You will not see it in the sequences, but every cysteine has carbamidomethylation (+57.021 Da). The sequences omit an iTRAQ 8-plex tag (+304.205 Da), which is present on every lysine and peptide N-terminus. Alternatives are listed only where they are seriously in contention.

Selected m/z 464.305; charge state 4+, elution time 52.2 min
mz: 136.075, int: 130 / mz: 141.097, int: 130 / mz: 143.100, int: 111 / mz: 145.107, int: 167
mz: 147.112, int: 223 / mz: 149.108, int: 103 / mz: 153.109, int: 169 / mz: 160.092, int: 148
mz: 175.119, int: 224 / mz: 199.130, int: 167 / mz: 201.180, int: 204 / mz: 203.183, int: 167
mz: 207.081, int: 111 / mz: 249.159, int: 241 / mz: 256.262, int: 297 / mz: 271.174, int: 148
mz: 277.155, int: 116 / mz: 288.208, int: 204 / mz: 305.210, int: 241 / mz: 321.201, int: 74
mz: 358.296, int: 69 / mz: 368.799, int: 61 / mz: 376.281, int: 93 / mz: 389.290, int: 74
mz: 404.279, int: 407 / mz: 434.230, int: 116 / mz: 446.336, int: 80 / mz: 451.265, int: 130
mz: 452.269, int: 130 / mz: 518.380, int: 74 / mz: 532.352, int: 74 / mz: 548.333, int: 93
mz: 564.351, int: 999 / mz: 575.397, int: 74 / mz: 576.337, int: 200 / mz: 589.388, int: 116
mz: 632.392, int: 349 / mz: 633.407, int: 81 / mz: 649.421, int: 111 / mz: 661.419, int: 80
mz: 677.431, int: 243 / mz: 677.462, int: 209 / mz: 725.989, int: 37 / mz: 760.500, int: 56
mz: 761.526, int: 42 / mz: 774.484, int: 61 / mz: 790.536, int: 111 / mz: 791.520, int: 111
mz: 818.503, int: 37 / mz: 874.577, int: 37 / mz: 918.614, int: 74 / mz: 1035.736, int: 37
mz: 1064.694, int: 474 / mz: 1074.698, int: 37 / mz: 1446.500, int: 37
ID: VLDKLLLYLR, high
Modifications: only the fixed ones
Molecular formula: C74[13C]14H152N20[15N]2O20
Backbone bonds with an ion: 8 of 9
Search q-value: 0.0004
Neutral mass: 1853.191 Da
Fragment ions:
mz: 136.075, int: 130 "immonium Y" / mz: 141.097, int: 130 "?" / mz: 143.100, int: 111 "?" / mz: 145.107, int: 167 "?"
mz: 147.112, int: 223 "?" / mz: 149.108, int: 103 "?" / mz: 153.109, int: 169 "?" / mz: 160.092, int: 148 "?"
mz: 175.119, int: 224 "y1" / mz: 199.130, int: 167 "?" / mz: 201.180, int: 204 "?" / mz: 203.183, int: 167 "?"
mz: 207.081, int: 111 "?" / mz: 249.159, int: 241 "LY-CO internal" / mz: 256.262, int: 297 "?" / mz: 271.174, int: 148 "y2-NH3"
mz: 277.155, int: 116 "LY internal" / mz: 288.208, int: 204 "y2" / mz: 305.210, int: 241 "tag ion" / mz: 321.201, int: 74 "?"
mz: 358.296, int: 69 "?" / mz: 368.799, int: 61 "?" / mz: 376.281, int: 93 "a1" / mz: 389.290, int: 74 "?"
mz: 404.279, int: 407 "b1" / mz: 434.230, int: 116 "?" / mz: 446.336, int: 80 "?" / mz: 451.265, int: 130 "y3"
mz: 452.269, int: 130 "?" / mz: 518.380, int: 74 "?" / mz: 532.352, int: 74 "?" / mz: 548.333, int: 93 "DK internal"
mz: 564.351, int: 999 "y4" / mz: 575.397, int: 74 "?" / mz: 576.337, int: 200 "?" / mz: 589.388, int: 116 "b5^2"
mz: 632.392, int: 349 "b3" / mz: 633.407, int: 81 "?" / mz: 649.421, int: 111 "?" / mz: 661.419, int: 80 "LDK internal"
mz: 677.431, int: 243 "y5" / mz: 677.462, int: 209 "?" / mz: 725.989, int: 37 "?" / mz: 760.500, int: 56 "?"
mz: 761.526, int: 42 "?" / mz: 774.484, int: 61 "?" / mz: 790.536, int: 111 "?" / mz: 791.520, int: 111 "?"
mz: 818.503, int: 37 "?" / mz: 874.577, int: 37 "?" / mz: 918.614, int: 74 "?" / mz: 1035.736, int: 37 "?"
mz: 1064.694, int: 474 "b4" / mz: 1074.698, int: 37 "?" / mz: 1446.500, int: 37 "?"

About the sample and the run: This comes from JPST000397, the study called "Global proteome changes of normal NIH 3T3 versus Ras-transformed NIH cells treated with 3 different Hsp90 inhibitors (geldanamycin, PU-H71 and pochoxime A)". The sample under study is from Mus musculus. Sample conditions: material: cultured fibroblast cells; time: 24 h treatment; medium: DMEM with 10% fetal bovine serum; mixed in run: normal NIH-3T3 and Ras-transformed NIH-3T3 cells treated with vehicle (DMSO), geldanamycin, PU-H71 or pochoxime A. Digestion was done with trypsin. The instrument in this experiment was TripleTOF 5600.